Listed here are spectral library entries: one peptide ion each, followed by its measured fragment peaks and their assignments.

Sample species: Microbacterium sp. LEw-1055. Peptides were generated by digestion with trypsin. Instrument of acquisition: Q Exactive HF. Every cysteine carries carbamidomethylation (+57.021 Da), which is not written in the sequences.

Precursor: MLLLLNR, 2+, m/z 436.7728
70.066 15
72.082 14
74.060 11
86.097 96 Imm-L/I
104.053 53 Imm-M
172.115 44
175.119 37 y1
187.144 12
217.137 100 a2
245.132 11 b2
302.655 16
402.248 14 y3
515.328 31 y4
628.415 32 y5
Confidence: very strong

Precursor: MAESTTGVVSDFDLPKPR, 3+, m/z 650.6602
136.076 86
158.092 10 y1-17
169.134 10
173.092 12 internal AE-28
175.090 100 a2
175.119 66 y1
195.088 10
199.073 12
201.087 15 internal AE
203.084 67 b2
226.155 15 internal PK
258.145 17 internal TGV
267.107 10
272.171 35 y2
300.155 9
329.151 11
385.223 11
497.318 77 y4
504.262 33
532.289 12
610.402 74 y5
825.426 14
853.424 19
872.503 34 y7
987.514 10 y8
988.521 10 y8 M+1
1074.557 67 y9
1173.631 42 y10
Confidence: very strong